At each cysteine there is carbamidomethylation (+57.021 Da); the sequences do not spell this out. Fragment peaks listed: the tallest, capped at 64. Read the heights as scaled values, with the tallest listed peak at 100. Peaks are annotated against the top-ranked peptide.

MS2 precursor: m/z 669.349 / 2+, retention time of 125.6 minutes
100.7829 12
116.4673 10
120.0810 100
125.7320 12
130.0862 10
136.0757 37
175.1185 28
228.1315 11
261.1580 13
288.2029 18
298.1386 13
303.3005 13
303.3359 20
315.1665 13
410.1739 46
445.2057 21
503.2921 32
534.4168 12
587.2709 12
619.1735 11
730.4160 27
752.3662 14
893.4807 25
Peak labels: {"imm. F": 120.08, "imm. Y": 136.08, "y1": 175.12, "NI internal": 228.13, "y2": 288.20, "b3": 298.14, "b4": 445.21, "y5": 503.29, "y7": 730.42, "y8": 893.48}
Match: [Gln->pyro-Glu]-QVSFYNIGASLR
ID confidence: 99%
PTMs: cyclisation to pyroglutamate on the N-terminus
Monoisotopic mass: 1336.6776 Da
Bond coverage: 6 of 11
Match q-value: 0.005
Residues the ladder does not order: Q1-S3, N6-I7, G8-S10

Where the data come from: Protein cleavage by trypsin. How were the ions fragmented? By HCD.